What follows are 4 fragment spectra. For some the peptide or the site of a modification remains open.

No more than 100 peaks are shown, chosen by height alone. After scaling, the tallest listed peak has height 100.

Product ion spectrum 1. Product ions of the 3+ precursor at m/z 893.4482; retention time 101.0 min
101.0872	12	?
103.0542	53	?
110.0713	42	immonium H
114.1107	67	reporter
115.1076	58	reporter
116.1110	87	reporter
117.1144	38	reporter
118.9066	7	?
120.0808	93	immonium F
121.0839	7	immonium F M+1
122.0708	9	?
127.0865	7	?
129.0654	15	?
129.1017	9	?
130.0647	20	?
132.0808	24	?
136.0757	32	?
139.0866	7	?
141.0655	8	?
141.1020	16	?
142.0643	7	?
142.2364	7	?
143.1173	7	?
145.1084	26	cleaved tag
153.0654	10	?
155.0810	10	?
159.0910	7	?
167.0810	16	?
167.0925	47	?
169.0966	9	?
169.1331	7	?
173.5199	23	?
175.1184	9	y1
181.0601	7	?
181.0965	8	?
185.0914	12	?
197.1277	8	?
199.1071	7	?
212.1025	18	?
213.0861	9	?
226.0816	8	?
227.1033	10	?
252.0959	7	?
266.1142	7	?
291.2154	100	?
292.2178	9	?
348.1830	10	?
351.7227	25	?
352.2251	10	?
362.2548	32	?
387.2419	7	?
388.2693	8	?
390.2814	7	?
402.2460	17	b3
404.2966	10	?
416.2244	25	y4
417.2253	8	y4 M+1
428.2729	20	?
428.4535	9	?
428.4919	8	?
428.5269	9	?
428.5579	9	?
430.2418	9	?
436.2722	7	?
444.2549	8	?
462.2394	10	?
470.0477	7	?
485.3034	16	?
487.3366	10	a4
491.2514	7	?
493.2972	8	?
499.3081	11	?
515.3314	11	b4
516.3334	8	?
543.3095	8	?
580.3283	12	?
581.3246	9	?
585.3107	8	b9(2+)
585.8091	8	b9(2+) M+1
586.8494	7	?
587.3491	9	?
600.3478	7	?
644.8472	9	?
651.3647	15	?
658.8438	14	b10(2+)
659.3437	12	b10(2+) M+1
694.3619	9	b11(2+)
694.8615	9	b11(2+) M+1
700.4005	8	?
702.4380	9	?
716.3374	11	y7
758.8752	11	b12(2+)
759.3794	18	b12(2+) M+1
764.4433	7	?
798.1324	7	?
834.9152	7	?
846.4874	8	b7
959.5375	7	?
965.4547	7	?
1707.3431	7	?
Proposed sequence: (itraq4)-SLGISPFH(cam)EFAEVVFTANDSGPR [30%]; else (itraq4)-SLGISPFHE(cam)FAEVVFTANDSGPR [10%]; else none of these [60%]
The site of the modification is ambiguous.
Measured neutral mass: 2677.323 Da

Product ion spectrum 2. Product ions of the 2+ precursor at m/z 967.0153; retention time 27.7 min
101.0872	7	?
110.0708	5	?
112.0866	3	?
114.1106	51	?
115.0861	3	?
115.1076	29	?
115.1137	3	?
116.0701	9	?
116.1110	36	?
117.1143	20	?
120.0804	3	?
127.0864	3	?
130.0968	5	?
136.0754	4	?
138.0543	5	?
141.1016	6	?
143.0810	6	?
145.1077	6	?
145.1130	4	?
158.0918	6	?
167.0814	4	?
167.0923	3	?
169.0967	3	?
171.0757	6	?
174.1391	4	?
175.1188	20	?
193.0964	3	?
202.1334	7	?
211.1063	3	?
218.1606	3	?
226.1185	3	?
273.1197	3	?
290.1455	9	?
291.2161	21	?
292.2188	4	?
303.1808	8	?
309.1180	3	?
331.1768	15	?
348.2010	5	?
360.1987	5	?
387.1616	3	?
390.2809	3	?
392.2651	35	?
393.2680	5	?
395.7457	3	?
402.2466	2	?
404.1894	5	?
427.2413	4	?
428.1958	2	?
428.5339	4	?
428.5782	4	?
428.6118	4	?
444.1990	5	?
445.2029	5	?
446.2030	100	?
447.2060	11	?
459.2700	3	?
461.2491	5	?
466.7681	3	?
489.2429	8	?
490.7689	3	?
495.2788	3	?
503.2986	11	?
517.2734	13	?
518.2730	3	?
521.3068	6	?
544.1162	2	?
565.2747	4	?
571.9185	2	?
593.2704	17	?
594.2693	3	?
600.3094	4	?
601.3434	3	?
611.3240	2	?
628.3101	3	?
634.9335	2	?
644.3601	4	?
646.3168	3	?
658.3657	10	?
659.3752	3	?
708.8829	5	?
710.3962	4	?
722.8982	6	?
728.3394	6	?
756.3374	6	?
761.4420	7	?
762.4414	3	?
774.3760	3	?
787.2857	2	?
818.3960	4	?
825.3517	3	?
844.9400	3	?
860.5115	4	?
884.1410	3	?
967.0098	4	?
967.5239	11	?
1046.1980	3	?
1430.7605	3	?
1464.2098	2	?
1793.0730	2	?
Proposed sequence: unidentified
Measured neutral mass: 1932.016 Da

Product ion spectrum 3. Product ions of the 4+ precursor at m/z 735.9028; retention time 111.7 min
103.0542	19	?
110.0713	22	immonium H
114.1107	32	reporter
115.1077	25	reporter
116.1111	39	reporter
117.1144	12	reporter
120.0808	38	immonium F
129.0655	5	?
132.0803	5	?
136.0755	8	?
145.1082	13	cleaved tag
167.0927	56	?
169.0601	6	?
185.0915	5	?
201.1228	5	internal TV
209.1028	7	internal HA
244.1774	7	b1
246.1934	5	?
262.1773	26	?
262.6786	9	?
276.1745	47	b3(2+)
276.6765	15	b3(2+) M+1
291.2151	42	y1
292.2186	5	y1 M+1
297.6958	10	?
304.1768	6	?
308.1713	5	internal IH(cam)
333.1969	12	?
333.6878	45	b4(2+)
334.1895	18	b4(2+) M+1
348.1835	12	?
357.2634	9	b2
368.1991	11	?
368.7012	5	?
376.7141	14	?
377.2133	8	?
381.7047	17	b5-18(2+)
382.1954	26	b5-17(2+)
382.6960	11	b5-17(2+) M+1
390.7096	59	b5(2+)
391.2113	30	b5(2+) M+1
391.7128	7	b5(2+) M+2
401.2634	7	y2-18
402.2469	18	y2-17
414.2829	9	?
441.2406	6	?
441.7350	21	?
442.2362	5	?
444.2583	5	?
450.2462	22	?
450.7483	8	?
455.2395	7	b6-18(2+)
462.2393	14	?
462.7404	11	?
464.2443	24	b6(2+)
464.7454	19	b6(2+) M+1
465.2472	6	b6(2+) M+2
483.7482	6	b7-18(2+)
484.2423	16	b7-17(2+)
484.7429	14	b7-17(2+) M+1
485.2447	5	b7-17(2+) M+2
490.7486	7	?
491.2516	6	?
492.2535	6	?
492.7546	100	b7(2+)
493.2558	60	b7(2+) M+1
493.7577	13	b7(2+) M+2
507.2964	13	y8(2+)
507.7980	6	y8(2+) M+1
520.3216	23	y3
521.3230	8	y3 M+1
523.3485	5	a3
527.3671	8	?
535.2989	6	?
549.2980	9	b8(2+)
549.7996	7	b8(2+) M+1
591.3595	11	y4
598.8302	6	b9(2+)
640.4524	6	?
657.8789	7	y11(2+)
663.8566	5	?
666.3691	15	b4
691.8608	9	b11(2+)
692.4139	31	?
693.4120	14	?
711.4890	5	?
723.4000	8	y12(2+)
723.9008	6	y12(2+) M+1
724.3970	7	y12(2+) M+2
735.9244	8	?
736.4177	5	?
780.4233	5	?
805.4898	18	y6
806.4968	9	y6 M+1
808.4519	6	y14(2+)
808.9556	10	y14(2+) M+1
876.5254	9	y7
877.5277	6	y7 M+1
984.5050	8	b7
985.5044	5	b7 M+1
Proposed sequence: (itraq4)-VIH(cam)DNFGIVEGLMTTVHAITATQK(itraq4) [70%]; else none of these [30%]
Measured neutral mass: 2939.582 Da

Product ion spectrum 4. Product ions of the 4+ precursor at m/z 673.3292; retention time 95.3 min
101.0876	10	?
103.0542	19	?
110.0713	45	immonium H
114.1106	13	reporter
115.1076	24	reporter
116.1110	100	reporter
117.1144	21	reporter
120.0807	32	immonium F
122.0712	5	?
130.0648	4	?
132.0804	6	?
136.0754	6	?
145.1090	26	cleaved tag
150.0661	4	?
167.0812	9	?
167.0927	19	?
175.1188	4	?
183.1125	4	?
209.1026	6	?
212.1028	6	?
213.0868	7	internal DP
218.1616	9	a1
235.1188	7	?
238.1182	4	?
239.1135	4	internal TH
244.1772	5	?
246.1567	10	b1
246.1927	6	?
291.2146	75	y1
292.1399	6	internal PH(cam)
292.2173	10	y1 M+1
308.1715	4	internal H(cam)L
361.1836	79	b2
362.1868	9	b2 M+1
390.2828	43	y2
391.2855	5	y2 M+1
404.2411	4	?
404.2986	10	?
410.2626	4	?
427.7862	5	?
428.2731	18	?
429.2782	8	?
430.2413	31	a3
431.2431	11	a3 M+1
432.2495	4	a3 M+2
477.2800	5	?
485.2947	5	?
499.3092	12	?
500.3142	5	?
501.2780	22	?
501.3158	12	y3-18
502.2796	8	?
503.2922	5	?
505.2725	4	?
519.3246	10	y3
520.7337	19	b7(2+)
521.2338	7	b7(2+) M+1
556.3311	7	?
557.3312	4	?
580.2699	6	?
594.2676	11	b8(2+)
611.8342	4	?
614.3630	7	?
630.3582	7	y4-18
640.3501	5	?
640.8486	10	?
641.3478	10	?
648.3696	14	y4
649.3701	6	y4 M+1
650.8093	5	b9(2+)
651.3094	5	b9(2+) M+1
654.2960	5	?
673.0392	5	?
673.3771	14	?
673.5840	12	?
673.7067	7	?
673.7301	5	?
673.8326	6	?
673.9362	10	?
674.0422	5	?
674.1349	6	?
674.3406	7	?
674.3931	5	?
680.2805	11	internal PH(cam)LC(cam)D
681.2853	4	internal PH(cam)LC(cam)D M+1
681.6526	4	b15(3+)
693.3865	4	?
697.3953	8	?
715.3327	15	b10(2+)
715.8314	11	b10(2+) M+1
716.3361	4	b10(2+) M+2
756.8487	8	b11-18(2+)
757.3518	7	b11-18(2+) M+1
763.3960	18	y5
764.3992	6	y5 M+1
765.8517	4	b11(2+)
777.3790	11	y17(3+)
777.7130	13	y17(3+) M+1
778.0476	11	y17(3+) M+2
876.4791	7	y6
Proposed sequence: (itraq4)-TDPH(cam)LC(cam)DFLETHFLDEEVK(itraq4) [65%]; else none of these [35%]
Measured neutral mass: 2689.288 Da

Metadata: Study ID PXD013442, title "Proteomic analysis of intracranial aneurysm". Biological source: Homo sapiens. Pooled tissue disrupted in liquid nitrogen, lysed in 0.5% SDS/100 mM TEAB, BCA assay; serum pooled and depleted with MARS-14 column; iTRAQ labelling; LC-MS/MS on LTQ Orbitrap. The sample: material: brain vessel tissue; groups in itraq mix: control and three intracranial aneurysm subgroups (pooled). Cleaved with trypsin. Precursors were fragmented using HCD; instrument: LTQ Orbitrap.